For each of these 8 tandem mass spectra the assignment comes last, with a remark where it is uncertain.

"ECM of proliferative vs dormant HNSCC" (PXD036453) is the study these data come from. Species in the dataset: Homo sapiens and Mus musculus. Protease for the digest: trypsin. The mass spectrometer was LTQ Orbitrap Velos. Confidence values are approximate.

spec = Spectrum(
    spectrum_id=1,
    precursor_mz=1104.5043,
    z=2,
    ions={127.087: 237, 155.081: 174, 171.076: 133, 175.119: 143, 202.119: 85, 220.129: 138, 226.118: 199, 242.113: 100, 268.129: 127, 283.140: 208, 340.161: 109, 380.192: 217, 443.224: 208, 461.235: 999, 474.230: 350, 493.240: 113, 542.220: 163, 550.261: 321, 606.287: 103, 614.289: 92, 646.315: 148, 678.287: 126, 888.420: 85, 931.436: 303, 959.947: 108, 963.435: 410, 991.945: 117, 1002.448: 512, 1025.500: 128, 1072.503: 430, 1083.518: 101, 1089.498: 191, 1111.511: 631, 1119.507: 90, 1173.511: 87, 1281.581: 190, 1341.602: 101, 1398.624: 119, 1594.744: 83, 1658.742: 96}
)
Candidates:
#1 GPAGPP(ox)GPP(ox)GASGSP(ox)GLQGM(ox)P(ox)GER (confidence 0.35)
Interpreted peaks:
1072.503 → precursor-CH4SO++
963.435 → y(20)++
474.230 → y(4)+
550.261 → b(7)+
931.436 → y(20)-CH4SO++
127.087 → a(2)+
380.192 → b(5)+
283.140 → b(4)+
226.118 → b(3)+
1089.498 → y(10)+
155.081 → b(2)+
175.119 → y(1)+
1025.500 → y(10)-CH4SO+
268.129 → int. GPP(ox)
678.287 → y(6)+
991.945 → y(21)++
493.240 → b(6)+
959.947 → y(21)-CH4SO++
242.113 → int. P(ox)GA
1658.742 → y(17)+
614.289 → y(6)-CH4SO+
1119.507 → b(14)+
888.420 → b(11)+
1594.744 → y(17)-CH4SO+

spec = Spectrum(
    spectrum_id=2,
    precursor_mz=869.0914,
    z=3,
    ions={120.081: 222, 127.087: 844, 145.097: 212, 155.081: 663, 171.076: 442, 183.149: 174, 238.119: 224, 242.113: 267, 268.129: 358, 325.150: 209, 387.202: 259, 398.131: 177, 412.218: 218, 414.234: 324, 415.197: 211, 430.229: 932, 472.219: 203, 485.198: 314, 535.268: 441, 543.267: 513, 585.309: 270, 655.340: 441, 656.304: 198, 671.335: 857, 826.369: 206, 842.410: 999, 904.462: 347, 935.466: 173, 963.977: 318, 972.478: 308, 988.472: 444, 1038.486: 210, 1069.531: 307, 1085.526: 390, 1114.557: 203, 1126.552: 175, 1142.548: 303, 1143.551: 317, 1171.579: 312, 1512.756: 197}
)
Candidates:
#1 GSDGSVGPVGPAGPIGSAGPP(ox)GFP(ox)GAP(ox)GP(ox)K (confidence 0.35)
Interpreted peaks:
430.229 → y(4)+
671.335 → y(7)+
543.267 → y(11)++
988.472 → y(10)+
1085.526 → y(11)+
268.129 → int. GPP(ox)
1143.551 → y(12)+ isotope
485.198 → b(6)-H2O+
1142.548 → y(12)+
242.113 → int. P(ox)GA
120.081 → imm F
412.218 → y(4)-H2O+
415.197 → int. PP(ox)GF
1038.486 → b(13)+
325.150 → int. GPP(ox)G

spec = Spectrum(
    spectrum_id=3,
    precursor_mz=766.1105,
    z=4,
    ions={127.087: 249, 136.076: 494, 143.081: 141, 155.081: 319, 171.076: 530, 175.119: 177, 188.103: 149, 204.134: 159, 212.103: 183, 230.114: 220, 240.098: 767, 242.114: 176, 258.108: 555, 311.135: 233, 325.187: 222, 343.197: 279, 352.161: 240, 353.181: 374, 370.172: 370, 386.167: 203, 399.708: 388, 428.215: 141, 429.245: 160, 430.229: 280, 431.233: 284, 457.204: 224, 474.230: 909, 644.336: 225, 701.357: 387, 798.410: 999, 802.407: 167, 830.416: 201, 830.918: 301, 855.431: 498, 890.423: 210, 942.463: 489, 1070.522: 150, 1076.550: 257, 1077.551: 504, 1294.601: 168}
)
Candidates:
#1 GPSGAP(ox)GPDGNKGEAGAVGAP(ox)GSAGASGPGGLP(ox)GER (confidence 0.35)
Interpreted peaks:
798.410 → y(8)+
474.230 → y(4)+
240.098 → int. GEA-H2O
258.108 → int. GEA
171.076 → int. P(ox)G
855.431 → y(9)+
942.463 → y(10)+
399.708 → y(8)++
701.357 → y(7)+
370.172 → b(5)+
155.081 → b(2)+
127.087 → a(2)+
352.161 → b(5)-H2O+
644.336 → y(6)+
457.204 → y(4)-NH3+
325.187 → int. PGGL
386.167 → int. P(ox)GSAG
212.103 → int. GPG
175.119 → y(1)+
242.114 → b(3)+
1294.601 → b(32)++
1070.522 → y(12)+
143.081 → int. P(ox)G-CO
428.215 → y(9)++

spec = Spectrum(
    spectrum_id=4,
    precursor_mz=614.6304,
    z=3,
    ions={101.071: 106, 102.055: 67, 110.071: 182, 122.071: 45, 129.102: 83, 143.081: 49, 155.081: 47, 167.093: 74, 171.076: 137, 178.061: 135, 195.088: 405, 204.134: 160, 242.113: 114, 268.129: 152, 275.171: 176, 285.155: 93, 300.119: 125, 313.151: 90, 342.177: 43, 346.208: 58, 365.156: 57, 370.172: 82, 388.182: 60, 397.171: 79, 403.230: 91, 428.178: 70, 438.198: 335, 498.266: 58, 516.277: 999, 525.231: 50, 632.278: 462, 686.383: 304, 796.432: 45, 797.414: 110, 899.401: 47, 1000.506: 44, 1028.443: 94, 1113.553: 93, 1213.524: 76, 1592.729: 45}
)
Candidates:
#1 GHP(ox)GPP(ox)GPP(ox)GEQGLP(ox)GAAGK (confidence 0.70)
Interpreted peaks:
516.277 → y(6)+
632.278 → b(7)+
195.088 → b(2)+
438.198 → int. P(ox)GPP(ox)G
686.383 → y(8)+
110.071 → imm H
275.171 → y(3)+
204.134 → y(2)+
268.129 → int. P(ox)GP
171.076 → int. P(ox)G
300.119 → int. P(ox)GE
242.113 → int. P(ox)GA
797.414 → y(9)-NH3+
101.071 → imm Q
1028.443 → b(11)+
1113.553 → y(12)+
403.230 → y(5)+
313.151 → int. P(ox)GAA
129.102 → y(1)-H2O+
370.172 → int. P(ox)GAAG
397.171 → int. PP(ox)GE
1213.524 → b(13)+
167.093 → a(2)+
428.178 → int. P(ox)GEQ
102.055 → imm E
346.208 → y(4)+
365.156 → b(4)+
525.231 → int. PP(ox)GEQ
143.081 → int. AA
155.081 → int. GP
899.401 → b(10)+
1000.506 → y(11)+

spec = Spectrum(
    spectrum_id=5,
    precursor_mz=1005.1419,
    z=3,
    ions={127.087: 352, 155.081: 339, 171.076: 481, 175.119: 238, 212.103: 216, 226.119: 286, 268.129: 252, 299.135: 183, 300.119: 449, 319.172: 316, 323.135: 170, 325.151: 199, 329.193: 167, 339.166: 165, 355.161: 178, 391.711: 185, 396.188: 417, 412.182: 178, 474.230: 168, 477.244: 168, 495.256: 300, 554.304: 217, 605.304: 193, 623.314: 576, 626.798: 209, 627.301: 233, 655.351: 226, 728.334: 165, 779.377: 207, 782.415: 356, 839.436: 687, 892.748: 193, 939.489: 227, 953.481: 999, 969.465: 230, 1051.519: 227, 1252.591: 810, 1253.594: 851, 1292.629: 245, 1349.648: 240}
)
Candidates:
#1 GPP(ox)GAVGAP(ox)GPQGFQGPAGEP(ox)GEP(ox)GQTGPAGPR (confidence 0.35)
Interpreted peaks:
953.481 → y(10)+
1253.594 → y(13)+ isotope
1252.591 → y(13)+
623.314 → b(8)+
171.076 → int. P(ox)G
300.119 → int. GEP(ox)
396.188 → b(5)+
127.087 → a(2)+
155.081 → b(2)+
319.172 → y(7)-H2O++
495.256 → b(6)+
226.119 → int. PQ
268.129 → b(3)+
175.119 → y(1)+
627.301 → y(13)++ isotope
655.351 → y(7)+
554.304 → y(6)+
626.798 → y(13)++
325.151 → b(4)+
605.304 → b(8)-H2O+
299.135 → int. P(ox)GQ
355.161 → int. PAGE
477.244 → y(10)++
329.193 → y(3)+
339.166 → int. PP(ox)GA

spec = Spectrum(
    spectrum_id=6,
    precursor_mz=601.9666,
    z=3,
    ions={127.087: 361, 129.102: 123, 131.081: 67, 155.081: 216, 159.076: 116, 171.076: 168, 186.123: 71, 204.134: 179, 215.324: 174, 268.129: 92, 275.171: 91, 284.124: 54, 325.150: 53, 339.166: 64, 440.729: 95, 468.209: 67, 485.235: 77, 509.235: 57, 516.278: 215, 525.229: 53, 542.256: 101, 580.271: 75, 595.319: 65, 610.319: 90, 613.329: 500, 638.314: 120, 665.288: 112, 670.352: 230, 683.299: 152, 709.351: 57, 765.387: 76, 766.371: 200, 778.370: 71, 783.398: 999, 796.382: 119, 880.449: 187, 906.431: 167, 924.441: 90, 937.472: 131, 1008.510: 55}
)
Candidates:
#1 TGPP(ox)GP(ox)SGIAGPP(ox)GPP(ox)GAAGK (confidence 0.35)
#2 TGP(ox)P(ox)GPSGIAGPP(ox)GPP(ox)GAAGK (confidence 0.35)
Interpreted peaks under the best match:
783.398 → y(9)+
613.329 → y(7)+
127.087 → int. GP-CO
670.352 → y(8)+
155.081 → int. GP
516.278 → y(6)+
766.371 → y(9)-NH3+
880.449 → y(10)+
204.134 → y(2)+
171.076 → int. P(ox)G
906.431 → b(11)-H2O+
683.299 → b(8)+
937.472 → y(11)+
129.102 → y(1)-H2O+
796.382 → b(9)+
159.076 → b(2)+
665.288 → b(8)-H2O+
440.729 → y(10)++
268.129 → int. GPP(ox)
275.171 → y(3)+
924.441 → b(11)+
186.123 → y(2)-H2O+
778.370 → b(9)-H2O+
131.081 → a(2)+
468.209 → int. PP(ox)GP(ox)S
339.166 → int. AGPP(ox)
709.351 → y(17)-H2O++
509.235 → int. P(ox)GPP(ox)GA
1008.510 → y(12)+
284.124 → int. P(ox)GP(ox)
325.150 → int. GPP(ox)G
525.229 → int. PP(ox)GP(ox)SG

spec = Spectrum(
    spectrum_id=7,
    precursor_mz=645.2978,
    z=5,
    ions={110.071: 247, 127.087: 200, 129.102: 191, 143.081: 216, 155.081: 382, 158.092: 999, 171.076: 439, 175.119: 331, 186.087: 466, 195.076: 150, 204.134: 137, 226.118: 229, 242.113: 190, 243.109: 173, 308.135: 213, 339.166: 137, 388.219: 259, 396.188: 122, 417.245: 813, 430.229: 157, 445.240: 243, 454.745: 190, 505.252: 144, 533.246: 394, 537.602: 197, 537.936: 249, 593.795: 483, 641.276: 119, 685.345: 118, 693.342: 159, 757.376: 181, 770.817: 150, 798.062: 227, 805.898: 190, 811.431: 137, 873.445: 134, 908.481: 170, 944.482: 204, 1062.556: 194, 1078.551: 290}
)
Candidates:
#1 DGSP(ox)GGKGDRGENGSPGAPGAP(ox)GHP(ox)GPP(ox)GPVGPSGK (confidence 0.10)
#2 DGSPGGKGDRGENGSP(ox)GAPGAP(ox)GHP(ox)GPP(ox)GPVGPSGK (confidence 0.10)
#3 DGSP(ox)GGKGDRGENGSPGAP(ox)GAP(ox)GHPGPP(ox)GPVGPSGK (confidence 0.05)
#4 DGSP(ox)GGKGDRGENGSPGAP(ox)GAPGHP(ox)GPP(ox)GPVGPSGK (confidence 0.05)
Interpreted peaks under the best match:
533.246 → int. PGAP(ox)GH
1078.551 → y(12)+
388.219 → y(4)+
537.936 → y(18)+++ isotope
110.071 → imm H
445.240 → y(5)+
226.118 → int. PGA
308.135 → int. P(ox)GH
537.602 → y(18)+++
129.102 → y(1)-H2O+
805.898 → y(18)++
242.113 → int. GSP
454.745 → y(10)++
757.376 → y(17)++
908.481 → y(10)+
693.342 → y(15)++
505.252 → y(17)+++
204.134 → y(2)+
339.166 → int. PGAP(ox)
811.431 → y(9)+
396.188 → int. PGAP(ox)G

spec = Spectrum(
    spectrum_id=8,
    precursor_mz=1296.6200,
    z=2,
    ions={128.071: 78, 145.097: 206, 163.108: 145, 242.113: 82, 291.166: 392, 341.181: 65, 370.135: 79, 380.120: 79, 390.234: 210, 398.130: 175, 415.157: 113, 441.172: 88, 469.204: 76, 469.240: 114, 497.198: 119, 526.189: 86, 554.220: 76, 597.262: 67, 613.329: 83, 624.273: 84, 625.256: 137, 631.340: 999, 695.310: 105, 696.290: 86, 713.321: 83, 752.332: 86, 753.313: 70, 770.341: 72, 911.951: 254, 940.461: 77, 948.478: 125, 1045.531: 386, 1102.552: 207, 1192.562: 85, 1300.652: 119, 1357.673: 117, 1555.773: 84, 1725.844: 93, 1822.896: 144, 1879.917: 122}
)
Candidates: no reliable match